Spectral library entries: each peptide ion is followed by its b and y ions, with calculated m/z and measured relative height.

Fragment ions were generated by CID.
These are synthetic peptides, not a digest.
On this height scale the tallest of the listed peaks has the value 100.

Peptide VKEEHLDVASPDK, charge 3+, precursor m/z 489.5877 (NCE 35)
mz=620.296 | height=100 | id=y11^2
mz=684.344 | height=44 | id=y12^2
mz=731.357 | height=32 | id=y7
mz=426.217 | height=29 | id=b7^2
mz=616.330 | height=22 | id=y6
mz=475.751 | height=21 | id=b8^2
mz=517.262 | height=21 | id=y5
mz=660.825 | height=20 | id=b12^2
mz=368.703 | height=17 | id=b6^2
mz=623.315 | height=16 | id=b5
mz=446.225 | height=12 | id=y4
mz=555.775 | height=11 | id=y10^2
mz=511.269 | height=9 | id=b9^2
mz=228.171 | height=8 | id=b2
mz=844.441 | height=8 | id=y8
mz=312.161 | height=7 | id=b5^2
mz=359.193 | height=7 | id=y3
mz=554.785 | height=6 | id=b10^2
mz=357.213 | height=4 | id=b3
mz=422.724 | height=4 | id=y8^2
mz=147.113 | height=2 | id=y1
mz=603.312 | height=2 | id=b11^2
mz=736.399 | height=2 | id=b6
mz=851.426 | height=2 | id=b7
mz=950.494 | height=2 | id=b8
mz=1021.531 | height=2 | id=b9
mz=1108.563 | height=1 | id=b10

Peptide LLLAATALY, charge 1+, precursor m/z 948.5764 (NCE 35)
mz=767.503 | height=100 | id=b8
mz=654.419 | height=68 | id=b7
mz=722.408 | height=12 | id=y7
mz=583.381 | height=10 | id=b6
mz=609.324 | height=9 | id=y6
mz=482.334 | height=6 | id=b5
mz=411.297 | height=3 | id=b4
mz=538.287 | height=3 | id=y5
mz=467.250 | height=1 | id=y4

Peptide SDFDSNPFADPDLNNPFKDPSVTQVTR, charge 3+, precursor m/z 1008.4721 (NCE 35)
mz=1179.590 | height=100 | id=y21^2
mz=964.497 | height=50 | id=y17^2
mz=887.495 | height=16 | id=y8
mz=1022.011 | height=16 | id=y18^2
mz=1057.529 | height=13 | id=y19^2
mz=1236.611 | height=12 | id=y22^2
mz=1280.127 | height=7 | id=y23^2
mz=666.237 | height=6 | id=b6
mz=981.395 | height=6 | id=b9
mz=1096.422 | height=6 | id=b10
mz=1131.063 | height=5 | id=y20^2
mz=858.457 | height=4 | id=y15^2
mz=1068.961 | height=4 | id=b19^2
mz=604.341 | height=3 | id=y5
mz=687.872 | height=3 | id=y12^2
mz=1337.641 | height=3 | id=y24^2
mz=465.162 | height=2 | id=b4
mz=552.194 | height=2 | id=b5
mz=744.894 | height=2 | id=y13^2
mz=801.915 | height=2 | id=y14^2
mz=910.358 | height=2 | id=b8

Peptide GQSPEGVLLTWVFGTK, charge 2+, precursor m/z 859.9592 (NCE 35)
mz=723.903 | height=100 | id=y13^2
mz=655.305 | height=62 | id=b7
mz=831.448 | height=62 | id=y15^2
mz=881.473 | height=50 | id=b9
mz=982.520 | height=50 | id=b10
mz=1064.614 | height=50 | id=y9
mz=1267.668 | height=50 | id=b12
mz=737.398 | height=38 | id=y6
mz=767.419 | height=38 | id=y14^2
mz=768.389 | height=38 | id=b8
mz=1168.600 | height=38 | id=b11
mz=1414.737 | height=38 | id=b13
mz=582.345 | height=25 | id=y10^2
mz=838.446 | height=25 | id=y7
mz=951.530 | height=25 | id=y8
mz=1446.799 | height=12 | id=y13

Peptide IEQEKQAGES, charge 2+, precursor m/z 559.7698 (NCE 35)
mz=507.249 | height=100 | id=b9^2
mz=438.707 | height=47 | id=y8^2
mz=876.406 | height=25 | id=y8
mz=619.305 | height=21 | id=y6
mz=827.426 | height=21 | id=b7
mz=243.134 | height=18 | id=b2
mz=756.389 | height=14 | id=b6
mz=500.235 | height=13 | id=b4
mz=748.347 | height=13 | id=y7
mz=363.151 | height=12 | id=y4
mz=371.193 | height=12 | id=b3
mz=884.447 | height=12 | id=b8
mz=503.228 | height=11 | id=y9^2
mz=628.330 | height=11 | id=b5
mz=491.210 | height=7 | id=y5
mz=292.114 | height=5 | id=y3
mz=1013.490 | height=5 | id=b9
mz=442.727 | height=3 | id=b8^2

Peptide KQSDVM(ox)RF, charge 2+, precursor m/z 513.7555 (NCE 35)
mz=898.409 | height=100 | id=y7
mz=770.350 | height=81 | id=y6
mz=568.291 | height=44 | id=y4
mz=431.216 | height=41 | id=b7^2
mz=166.086 | height=38 | id=y1
mz=459.220 | height=25 | id=b4
mz=449.708 | height=19 | id=y7^2
mz=469.223 | height=16 | id=y3
mz=279.648 | height=12 | id=b5^2
mz=257.161 | height=9 | id=b2
mz=683.318 | height=9 | id=y5
mz=322.187 | height=6 | id=y2
mz=558.288 | height=6 | id=b5
mz=385.679 | height=3 | id=y6^2
mz=705.324 | height=3 | id=b6

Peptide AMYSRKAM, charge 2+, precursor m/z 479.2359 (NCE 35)
mz=378.197 | height=100 | id=y6^2
mz=755.387 | height=88 | id=y6
mz=404.710 | height=70 | id=b7^2
mz=592.324 | height=38 | id=y5
mz=443.717 | height=35 | id=y7^2
mz=737.376 | height=30 | id=b6
mz=203.085 | height=17 | id=b2
mz=366.148 | height=14 | id=b3
mz=369.192 | height=14 | id=b6^2
mz=221.095 | height=10 | id=y2
mz=808.413 | height=7 | id=b7
mz=505.292 | height=6 | id=y4
mz=150.058 | height=5 | id=y1
mz=609.281 | height=5 | id=b5
mz=349.190 | height=4 | id=y3
mz=453.180 | height=2 | id=b4
mz=886.427 | height=2 | id=y7
mz=296.665 | height=1 | id=y5^2

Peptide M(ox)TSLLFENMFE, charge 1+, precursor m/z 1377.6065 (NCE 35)
mz=1083.485 | height=100 | id=b9
mz=1230.553 | height=90 | id=b10
mz=952.444 | height=24 | id=b8
mz=929.407 | height=22 | id=y7
mz=816.323 | height=21 | id=y6
mz=838.401 | height=18 | id=b7
mz=669.255 | height=15 | id=y5
mz=1042.491 | height=12 | id=y8
mz=1129.523 | height=7 | id=y9
mz=709.359 | height=4 | id=b6
mz=540.212 | height=3 | id=y4
mz=562.291 | height=3 | id=b5